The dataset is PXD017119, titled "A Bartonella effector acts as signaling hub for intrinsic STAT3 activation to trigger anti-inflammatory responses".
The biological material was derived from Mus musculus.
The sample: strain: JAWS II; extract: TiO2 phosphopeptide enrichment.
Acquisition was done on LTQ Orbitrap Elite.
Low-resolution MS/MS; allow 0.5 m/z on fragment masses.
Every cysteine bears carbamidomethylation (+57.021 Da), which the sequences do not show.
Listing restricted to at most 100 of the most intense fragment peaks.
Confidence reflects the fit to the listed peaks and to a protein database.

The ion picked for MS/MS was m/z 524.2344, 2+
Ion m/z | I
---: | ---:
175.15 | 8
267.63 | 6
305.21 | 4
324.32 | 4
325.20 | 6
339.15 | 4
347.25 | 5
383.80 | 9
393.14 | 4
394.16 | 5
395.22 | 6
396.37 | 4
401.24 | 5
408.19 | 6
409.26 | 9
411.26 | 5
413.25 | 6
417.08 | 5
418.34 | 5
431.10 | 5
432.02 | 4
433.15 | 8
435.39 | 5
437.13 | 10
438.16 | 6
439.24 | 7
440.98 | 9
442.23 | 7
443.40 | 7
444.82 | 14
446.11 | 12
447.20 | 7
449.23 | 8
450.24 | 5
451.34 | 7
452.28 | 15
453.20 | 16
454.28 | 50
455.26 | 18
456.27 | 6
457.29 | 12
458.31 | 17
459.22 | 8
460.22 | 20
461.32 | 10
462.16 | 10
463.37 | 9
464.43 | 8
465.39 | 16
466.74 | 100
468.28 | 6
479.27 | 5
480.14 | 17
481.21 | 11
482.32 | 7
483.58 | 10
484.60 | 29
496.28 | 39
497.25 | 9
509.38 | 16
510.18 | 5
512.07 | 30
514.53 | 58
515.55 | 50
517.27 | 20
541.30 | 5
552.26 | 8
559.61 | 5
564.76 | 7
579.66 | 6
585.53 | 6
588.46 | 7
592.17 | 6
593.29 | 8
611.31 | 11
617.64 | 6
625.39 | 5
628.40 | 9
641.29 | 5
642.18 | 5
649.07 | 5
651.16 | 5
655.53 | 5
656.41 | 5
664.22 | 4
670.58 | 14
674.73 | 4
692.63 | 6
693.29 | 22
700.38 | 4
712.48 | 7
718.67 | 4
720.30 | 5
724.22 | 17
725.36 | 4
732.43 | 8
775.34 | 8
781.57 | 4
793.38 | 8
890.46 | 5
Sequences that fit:
* RS(+79.97)IDSSFR, probability 0.99
PTMs: phosphorylation on S2 | Calculated monoisotopic mass: 1046.4546 Da | Precursor error: -0.4 ppm | Explained intensity: 22% | Protein match: Heat shock 70 kDa protein 12B (Hspa12b, Q9CZJ2) | Location: 275-282 | Organism: Mus musculus | Neutral mass: 1046.454 Da
Ions assigned:
* 175.15 = y1
* 305.21 = y2-NH3
* 339.15 = b3-H3PO4
* 409.26 = y3 or a3
* 437.13 = b3
* 446.11 = y7^2
* 454.28 = b4-H3PO4
* 455.26 = b4-H3PO4 isotope
* 479.27 = y4-NH3
* 496.28 = y4
* 497.25 = y4 isotope
* 541.30 = b5-H3PO4
* 552.26 = b4
* 593.29 = y5-H2O
* 611.31 = y5
* 628.40 = b6-H3PO4
* 724.22 = y6
* 725.36 = y6 isotope
* 775.34 = b7-H3PO4
* 793.38 = y7-H3PO4